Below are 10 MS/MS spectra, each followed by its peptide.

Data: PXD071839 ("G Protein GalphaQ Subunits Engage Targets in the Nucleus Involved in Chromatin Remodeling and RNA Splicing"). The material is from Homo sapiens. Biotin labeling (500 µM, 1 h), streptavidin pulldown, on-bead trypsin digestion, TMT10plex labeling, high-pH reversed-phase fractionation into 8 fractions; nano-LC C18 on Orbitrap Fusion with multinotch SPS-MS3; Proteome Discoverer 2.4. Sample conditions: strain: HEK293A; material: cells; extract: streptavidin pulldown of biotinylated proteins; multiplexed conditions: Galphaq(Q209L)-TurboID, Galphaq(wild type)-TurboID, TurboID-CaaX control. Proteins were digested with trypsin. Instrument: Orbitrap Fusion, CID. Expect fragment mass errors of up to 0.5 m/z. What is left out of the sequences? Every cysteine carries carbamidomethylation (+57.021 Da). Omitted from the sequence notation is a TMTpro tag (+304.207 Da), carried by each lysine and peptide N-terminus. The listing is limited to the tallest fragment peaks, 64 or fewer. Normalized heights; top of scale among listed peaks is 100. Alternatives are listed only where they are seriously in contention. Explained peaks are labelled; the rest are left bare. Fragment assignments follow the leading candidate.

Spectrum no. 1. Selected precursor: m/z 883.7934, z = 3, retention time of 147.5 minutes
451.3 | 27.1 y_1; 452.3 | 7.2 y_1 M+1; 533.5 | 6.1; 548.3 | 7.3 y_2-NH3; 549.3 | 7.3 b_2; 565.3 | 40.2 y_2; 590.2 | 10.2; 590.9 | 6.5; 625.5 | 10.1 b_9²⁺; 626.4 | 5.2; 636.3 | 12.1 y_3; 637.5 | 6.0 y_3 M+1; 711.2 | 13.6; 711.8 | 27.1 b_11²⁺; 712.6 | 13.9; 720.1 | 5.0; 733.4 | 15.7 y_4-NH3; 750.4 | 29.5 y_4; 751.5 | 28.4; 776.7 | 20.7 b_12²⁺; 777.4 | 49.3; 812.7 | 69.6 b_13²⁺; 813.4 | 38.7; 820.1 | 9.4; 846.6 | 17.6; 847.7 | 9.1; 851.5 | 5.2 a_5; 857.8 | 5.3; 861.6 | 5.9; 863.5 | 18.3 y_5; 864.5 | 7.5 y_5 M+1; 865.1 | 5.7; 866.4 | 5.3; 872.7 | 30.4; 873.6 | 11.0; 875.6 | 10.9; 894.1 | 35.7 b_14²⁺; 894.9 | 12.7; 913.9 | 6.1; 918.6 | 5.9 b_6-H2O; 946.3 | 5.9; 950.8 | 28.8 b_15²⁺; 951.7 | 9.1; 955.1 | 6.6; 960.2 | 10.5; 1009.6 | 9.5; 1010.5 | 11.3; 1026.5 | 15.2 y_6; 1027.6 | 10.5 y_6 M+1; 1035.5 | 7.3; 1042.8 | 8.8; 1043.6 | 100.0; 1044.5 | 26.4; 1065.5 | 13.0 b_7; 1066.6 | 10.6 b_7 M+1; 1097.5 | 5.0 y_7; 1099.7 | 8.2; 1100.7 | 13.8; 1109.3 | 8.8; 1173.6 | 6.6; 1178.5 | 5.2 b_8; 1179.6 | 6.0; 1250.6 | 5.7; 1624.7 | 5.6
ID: MIQMAGEIADGMAYLNANK [0.99]
Error: -1.4 ppm
Intensity explained: 44%
Neutral mass: 2648.358 Da

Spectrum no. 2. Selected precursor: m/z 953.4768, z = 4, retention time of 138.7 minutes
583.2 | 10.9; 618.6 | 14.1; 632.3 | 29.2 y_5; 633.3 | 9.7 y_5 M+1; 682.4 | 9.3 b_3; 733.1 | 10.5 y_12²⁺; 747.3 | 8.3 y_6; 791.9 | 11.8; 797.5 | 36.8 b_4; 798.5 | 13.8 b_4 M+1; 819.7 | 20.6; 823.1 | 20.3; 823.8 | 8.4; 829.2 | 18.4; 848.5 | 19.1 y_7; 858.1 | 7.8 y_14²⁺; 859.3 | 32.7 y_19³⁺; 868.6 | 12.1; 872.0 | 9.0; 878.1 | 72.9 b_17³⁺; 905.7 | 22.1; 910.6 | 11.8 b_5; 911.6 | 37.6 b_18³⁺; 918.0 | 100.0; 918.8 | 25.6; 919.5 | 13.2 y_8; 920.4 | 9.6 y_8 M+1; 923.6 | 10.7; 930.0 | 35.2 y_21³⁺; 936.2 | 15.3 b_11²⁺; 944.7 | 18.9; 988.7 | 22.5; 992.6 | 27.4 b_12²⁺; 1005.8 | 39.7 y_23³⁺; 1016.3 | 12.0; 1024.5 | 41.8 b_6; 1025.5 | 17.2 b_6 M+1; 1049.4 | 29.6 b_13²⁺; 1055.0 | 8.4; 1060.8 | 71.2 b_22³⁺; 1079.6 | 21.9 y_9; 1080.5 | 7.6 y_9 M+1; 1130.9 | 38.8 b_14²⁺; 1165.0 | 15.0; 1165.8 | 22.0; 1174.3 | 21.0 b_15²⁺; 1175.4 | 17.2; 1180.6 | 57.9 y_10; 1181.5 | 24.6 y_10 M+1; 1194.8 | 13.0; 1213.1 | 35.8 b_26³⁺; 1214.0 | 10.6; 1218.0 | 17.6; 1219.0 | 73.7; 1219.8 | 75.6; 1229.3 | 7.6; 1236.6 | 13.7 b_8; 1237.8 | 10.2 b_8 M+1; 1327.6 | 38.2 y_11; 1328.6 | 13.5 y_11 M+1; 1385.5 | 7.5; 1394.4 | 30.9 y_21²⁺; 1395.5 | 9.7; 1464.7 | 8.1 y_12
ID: MFVDLNPDSDKIIYSHFTCATDTENIR [0.99]
Error: -2.9 ppm
Intensity explained: 60%
Neutral mass: 3809.878 Da

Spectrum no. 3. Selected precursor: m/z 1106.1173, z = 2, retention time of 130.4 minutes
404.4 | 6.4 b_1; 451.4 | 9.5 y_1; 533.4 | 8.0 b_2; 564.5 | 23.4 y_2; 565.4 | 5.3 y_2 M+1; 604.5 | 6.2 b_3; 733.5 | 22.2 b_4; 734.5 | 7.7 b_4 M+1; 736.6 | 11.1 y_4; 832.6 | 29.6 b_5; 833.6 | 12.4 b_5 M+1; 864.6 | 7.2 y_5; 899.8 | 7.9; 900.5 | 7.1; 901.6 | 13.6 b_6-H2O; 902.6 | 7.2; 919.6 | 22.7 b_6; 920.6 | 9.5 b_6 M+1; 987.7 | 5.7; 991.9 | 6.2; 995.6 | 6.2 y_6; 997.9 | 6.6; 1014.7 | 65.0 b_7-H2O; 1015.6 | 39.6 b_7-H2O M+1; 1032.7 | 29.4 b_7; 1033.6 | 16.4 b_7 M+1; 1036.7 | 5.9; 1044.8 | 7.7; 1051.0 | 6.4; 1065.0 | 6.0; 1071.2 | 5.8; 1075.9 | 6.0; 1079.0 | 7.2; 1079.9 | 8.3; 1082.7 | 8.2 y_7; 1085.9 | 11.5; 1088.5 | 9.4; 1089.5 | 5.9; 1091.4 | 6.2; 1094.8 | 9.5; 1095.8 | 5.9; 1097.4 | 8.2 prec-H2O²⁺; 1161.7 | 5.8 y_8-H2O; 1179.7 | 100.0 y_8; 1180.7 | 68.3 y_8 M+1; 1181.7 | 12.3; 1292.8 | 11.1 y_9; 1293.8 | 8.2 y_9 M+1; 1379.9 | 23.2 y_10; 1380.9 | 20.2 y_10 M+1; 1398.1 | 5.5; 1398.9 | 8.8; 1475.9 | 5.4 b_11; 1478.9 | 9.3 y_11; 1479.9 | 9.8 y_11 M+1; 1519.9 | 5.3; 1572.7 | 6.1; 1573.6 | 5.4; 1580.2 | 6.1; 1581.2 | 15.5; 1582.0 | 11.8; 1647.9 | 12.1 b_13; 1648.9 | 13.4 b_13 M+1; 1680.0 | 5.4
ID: VEAEVSLPSMQGDLK [0.98]
Error: +3.9 ppm
Intensity explained: 74%
Neutral mass: 2210.220 Da

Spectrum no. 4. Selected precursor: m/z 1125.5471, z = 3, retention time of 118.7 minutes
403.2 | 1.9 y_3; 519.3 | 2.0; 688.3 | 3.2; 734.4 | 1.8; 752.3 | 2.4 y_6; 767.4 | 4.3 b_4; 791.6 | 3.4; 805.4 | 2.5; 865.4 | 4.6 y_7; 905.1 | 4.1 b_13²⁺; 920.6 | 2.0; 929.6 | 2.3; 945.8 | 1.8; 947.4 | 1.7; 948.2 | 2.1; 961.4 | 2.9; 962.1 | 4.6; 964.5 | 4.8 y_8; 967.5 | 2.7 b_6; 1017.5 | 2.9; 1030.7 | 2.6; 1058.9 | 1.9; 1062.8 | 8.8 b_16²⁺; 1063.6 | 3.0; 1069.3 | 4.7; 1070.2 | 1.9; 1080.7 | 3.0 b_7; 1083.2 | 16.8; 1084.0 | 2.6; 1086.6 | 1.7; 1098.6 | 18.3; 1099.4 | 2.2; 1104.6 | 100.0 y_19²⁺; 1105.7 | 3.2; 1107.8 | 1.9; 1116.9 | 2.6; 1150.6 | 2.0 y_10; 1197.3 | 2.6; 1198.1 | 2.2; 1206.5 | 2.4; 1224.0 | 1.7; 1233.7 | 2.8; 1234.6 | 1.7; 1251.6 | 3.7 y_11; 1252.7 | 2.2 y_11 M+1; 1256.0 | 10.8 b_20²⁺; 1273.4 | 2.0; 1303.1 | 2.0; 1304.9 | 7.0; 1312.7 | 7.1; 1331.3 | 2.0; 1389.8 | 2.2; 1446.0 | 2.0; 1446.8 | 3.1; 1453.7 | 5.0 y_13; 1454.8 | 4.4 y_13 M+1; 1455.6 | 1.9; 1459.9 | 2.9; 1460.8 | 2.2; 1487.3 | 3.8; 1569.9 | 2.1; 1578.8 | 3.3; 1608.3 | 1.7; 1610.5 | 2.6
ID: ALYDAELSQM(ox)QTHISDTSVVLSM(ox)DNNR [0.98]
Error: +3.1 ppm
Intensity explained: 51%
Neutral mass: 3373.619 Da

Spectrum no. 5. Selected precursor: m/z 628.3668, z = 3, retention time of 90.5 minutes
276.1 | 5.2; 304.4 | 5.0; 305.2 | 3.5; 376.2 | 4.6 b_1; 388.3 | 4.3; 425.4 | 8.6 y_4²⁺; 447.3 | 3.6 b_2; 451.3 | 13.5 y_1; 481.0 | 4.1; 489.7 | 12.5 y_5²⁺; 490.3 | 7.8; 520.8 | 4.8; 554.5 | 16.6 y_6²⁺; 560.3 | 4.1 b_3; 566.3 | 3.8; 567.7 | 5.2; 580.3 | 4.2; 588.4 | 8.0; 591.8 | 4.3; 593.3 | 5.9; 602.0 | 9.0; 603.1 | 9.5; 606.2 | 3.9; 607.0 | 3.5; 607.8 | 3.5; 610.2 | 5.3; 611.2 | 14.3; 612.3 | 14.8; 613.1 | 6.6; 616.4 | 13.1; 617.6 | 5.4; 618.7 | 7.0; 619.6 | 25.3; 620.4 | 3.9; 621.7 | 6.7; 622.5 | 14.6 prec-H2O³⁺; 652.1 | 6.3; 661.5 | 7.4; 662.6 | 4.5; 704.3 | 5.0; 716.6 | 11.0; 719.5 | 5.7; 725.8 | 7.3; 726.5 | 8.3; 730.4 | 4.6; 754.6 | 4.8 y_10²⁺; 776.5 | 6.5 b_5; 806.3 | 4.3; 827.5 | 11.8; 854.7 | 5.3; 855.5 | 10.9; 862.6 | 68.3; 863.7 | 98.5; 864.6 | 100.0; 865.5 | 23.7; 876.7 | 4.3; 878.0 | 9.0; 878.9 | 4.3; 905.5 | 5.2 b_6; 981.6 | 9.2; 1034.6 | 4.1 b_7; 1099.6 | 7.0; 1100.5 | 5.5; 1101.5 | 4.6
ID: AALSEEELERK [0.99]
Error: +6.8 ppm
Intensity explained: 14%
Neutral mass: 1882.079 Da

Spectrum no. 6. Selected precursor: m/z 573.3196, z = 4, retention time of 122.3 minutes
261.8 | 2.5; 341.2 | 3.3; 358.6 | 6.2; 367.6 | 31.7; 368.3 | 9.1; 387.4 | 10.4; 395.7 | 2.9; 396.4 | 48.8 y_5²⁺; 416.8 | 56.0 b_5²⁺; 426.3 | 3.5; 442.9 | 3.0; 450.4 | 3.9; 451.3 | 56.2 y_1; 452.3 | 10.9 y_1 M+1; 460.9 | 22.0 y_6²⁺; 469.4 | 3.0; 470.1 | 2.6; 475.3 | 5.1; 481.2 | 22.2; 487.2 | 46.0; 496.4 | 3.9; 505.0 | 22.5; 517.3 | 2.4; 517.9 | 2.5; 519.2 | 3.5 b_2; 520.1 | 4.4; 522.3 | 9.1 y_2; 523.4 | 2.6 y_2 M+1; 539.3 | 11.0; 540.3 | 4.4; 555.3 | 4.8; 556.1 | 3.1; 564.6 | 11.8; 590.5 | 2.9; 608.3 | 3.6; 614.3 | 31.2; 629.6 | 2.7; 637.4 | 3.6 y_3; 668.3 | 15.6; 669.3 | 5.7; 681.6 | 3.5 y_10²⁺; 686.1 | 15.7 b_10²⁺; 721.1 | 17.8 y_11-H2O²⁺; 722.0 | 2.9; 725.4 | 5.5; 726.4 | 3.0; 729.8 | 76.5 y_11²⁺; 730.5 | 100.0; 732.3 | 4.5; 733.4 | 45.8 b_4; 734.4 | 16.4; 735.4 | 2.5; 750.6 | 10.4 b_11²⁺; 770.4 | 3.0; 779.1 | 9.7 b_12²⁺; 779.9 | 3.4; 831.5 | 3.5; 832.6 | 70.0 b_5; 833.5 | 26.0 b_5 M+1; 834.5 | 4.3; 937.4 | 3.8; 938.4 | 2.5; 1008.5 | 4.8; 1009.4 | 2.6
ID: VDVDVPDVNIEGPDAK [0.99]
Error: +6.3 ppm
Intensity explained: 52%
Neutral mass: 2289.249 Da

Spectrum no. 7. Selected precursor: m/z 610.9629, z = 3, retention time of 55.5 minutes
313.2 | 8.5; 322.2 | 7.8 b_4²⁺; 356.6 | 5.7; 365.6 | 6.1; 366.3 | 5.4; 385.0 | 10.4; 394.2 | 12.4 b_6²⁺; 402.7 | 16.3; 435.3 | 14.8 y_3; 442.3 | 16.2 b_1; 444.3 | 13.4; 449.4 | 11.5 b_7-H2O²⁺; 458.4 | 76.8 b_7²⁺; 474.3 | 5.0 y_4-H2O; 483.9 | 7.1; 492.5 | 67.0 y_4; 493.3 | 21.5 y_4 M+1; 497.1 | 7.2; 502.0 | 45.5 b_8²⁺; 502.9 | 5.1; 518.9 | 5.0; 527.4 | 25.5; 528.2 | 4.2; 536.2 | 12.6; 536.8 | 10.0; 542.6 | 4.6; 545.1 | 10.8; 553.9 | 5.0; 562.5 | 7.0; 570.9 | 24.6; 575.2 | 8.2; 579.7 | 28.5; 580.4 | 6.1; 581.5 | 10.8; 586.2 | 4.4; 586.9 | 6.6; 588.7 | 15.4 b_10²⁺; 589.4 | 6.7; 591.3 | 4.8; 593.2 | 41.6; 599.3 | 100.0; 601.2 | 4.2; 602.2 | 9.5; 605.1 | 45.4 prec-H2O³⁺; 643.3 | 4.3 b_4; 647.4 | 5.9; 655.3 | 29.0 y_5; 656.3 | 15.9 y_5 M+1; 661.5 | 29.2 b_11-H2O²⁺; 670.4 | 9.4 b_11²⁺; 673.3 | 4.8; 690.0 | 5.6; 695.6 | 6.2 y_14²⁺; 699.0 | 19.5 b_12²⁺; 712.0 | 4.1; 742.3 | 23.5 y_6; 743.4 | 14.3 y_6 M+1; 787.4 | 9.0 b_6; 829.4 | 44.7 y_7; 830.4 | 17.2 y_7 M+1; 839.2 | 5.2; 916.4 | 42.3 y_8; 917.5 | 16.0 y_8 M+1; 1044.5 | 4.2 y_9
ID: HGSGSGQSSSYGPYR [0.99]
Error: +2.8 ppm
Intensity explained: 58%
Neutral mass: 1829.867 Da

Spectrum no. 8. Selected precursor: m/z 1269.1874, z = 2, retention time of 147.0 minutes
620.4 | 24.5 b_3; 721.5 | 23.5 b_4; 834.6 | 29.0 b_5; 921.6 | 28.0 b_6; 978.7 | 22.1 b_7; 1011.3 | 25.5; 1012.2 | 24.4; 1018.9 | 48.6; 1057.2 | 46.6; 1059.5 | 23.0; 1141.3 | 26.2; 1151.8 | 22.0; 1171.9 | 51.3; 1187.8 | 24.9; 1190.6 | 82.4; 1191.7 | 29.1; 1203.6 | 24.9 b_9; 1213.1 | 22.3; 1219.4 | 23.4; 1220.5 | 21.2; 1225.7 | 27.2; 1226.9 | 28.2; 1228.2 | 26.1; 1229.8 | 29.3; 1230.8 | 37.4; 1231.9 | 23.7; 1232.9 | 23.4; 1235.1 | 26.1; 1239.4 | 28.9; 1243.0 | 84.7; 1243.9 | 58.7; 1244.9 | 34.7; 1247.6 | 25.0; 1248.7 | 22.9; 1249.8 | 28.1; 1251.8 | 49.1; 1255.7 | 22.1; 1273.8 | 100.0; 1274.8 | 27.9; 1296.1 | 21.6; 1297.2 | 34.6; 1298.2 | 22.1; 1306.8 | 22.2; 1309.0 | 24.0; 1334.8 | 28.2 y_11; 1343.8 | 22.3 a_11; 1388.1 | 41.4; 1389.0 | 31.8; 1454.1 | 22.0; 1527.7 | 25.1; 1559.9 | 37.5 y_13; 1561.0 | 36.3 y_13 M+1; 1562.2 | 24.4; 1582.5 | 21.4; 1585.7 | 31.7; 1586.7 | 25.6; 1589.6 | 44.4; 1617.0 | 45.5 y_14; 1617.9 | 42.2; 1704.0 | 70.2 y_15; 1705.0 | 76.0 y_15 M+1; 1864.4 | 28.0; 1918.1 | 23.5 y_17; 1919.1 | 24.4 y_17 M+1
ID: DTVTISGPQAPVFEFVEQLR [0.90]
Error: +4.1 ppm
Intensity explained: 24%
Neutral mass: 2536.360 Da

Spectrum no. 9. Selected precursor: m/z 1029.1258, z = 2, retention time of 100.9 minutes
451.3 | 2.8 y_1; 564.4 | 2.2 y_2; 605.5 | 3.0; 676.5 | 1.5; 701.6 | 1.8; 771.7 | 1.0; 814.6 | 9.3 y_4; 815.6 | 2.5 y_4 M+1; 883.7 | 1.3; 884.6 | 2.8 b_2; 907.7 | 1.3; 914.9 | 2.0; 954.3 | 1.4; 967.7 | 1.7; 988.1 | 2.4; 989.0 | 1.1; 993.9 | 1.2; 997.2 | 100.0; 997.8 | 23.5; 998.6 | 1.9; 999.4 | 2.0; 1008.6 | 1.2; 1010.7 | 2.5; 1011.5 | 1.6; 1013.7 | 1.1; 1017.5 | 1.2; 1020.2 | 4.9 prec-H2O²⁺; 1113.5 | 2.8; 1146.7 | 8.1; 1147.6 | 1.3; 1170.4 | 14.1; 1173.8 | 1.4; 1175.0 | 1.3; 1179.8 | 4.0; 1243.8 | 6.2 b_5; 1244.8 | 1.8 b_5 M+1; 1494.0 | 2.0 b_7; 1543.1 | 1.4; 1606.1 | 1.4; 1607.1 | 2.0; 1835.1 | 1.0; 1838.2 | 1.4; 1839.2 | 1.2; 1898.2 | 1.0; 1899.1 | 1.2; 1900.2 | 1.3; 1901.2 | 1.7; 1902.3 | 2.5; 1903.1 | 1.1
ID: FKM(ox)PDLHLK [0.90]
Error: +2.2 ppm
Intensity explained: 14%
Neutral mass: 2056.237 Da

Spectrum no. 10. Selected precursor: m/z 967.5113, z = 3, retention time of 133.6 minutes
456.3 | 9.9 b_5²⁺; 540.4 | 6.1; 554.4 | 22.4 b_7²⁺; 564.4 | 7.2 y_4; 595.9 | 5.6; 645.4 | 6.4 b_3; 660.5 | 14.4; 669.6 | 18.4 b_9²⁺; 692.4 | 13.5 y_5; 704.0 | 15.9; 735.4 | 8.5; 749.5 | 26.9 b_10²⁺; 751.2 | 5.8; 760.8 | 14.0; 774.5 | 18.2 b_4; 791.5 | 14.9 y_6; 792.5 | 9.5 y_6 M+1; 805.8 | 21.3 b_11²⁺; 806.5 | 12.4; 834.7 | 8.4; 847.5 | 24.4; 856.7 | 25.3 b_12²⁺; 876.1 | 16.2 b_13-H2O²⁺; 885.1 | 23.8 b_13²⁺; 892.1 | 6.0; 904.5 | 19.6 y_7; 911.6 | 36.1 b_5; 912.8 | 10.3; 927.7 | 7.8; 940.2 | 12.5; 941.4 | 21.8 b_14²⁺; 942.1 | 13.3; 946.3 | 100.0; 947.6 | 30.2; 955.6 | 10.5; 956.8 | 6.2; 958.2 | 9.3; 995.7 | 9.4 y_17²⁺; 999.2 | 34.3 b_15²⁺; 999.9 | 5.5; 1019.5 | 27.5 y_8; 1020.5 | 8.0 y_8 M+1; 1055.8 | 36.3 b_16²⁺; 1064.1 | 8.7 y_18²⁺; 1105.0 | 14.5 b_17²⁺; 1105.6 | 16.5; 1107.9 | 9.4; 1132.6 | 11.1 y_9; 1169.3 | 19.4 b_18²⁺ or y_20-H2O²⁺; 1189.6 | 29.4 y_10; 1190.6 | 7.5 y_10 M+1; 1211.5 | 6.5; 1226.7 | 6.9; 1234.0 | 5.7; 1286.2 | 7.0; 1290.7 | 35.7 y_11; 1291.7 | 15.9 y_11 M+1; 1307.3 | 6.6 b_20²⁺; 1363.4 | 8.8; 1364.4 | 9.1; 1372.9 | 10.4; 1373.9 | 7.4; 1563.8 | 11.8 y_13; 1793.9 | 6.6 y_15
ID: LQVEHPVTECITGLDLVQEM(ox)IR [0.99]
Error: +0.4 ppm
Intensity explained: 59%
Neutral mass: 2899.512 Da